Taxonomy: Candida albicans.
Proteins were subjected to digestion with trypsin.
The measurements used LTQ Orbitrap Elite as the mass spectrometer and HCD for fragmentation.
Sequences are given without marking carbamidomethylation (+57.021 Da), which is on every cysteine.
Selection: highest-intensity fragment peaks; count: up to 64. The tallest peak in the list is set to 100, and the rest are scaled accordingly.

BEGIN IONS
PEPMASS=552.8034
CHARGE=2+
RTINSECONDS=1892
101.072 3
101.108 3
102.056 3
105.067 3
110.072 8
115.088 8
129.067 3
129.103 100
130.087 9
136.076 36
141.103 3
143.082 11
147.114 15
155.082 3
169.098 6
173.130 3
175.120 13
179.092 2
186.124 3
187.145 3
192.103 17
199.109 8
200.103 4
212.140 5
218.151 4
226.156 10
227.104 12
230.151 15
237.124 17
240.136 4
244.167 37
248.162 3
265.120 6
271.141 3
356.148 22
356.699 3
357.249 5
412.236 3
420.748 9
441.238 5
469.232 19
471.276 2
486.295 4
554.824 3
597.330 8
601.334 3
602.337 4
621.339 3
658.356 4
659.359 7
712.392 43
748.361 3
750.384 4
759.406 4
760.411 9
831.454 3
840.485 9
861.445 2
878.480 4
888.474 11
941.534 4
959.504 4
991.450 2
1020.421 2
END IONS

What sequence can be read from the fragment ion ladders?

Neutral mass 1103.592 Da (precursor m/z 552.8034, 2+).

y series, read from the C-terminus, beginning at water plus a proton (19.018):
y1 147.114: +128.096 = K
y2 244.167: +97.053 = P
y3 357.249: +113.082 = L/I
y4 486.295: +129.046 = E
y6 712.392: +226.097 = perhaps E + P (order unknown)
y7 840.485: +128.093 = K
y8 941.534: +101.049 = T
The gap from the last y ion to the whole peptide (MH+) is 163.07, which corresponds to Y

b ions read from the N-terminal end; the starting point is a proton (1.007):
b2 265.120: +264.113 = perhaps T + Y (order unknown)
b 748.361: +483.241 = a stretch that the mass alone does not identify
b 861.445: +113.084 = L/I
Difference between MH+ less water and the last b ion: 225.14 = perhaps K + P (order unknown)

Partial sequence: YTK<gap 226.097>ELPK. Read L as L or I.

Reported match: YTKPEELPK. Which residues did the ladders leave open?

- PE: calculated 226.095, observed 226.097
The whole peptide comes to 1103.586 Da, against 1103.592 measured.

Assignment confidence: 99%
Identified fragments:
ion	m/z
y1	147.114
y2	244.167
y3	357.249
y4	486.295
y6	712.392
y6(2+)	356.699
y7	840.485
y7(2+)	420.748
y8	941.534
y8(2+)	471.276
b2	265.120
b6	748.361
b7	861.445
y1-H2O	129.103
y1-NH3	130.087
y2-H2O	226.156
y5-H2O	597.330
y7-NH3(2+)	412.236
a2	237.124
int PEE	356.148
int PEEL	469.232
imm K	101.108
imm E	102.056
imm Y	136.076